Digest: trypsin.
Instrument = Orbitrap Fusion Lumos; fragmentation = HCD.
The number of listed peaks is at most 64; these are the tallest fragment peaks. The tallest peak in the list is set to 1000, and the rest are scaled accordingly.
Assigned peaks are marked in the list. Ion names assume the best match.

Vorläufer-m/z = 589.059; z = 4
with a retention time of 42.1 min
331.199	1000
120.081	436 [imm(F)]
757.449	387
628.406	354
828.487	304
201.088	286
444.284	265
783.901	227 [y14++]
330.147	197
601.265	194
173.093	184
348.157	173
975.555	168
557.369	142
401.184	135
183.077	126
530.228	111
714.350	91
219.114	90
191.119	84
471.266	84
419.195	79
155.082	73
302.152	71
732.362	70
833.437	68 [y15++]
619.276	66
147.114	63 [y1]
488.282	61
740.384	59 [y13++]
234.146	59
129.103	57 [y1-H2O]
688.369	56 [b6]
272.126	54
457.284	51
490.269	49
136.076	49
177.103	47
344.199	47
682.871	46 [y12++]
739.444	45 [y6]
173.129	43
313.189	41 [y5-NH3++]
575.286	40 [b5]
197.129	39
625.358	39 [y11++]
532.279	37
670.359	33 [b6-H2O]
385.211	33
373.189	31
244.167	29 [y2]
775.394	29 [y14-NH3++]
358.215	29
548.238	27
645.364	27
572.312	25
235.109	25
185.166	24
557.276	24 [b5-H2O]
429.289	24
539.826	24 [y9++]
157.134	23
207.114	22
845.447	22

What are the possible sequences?
QLDFALVSDDGNPNKPLREPK
Est. probability: 99%
Likely co-fragmented peptide: EAFAEAIIPSK (2+, m/z 588.32): b2 201.088, y2 234.146, y3 331.199, b3 348.157, b4 419.195, y4 444.284, b5 548.238, y5 557.369, b6 619.276, y6 628.406, b7 732.362, y7 757.449, y8 828.487, b8 845.447, y9 975.555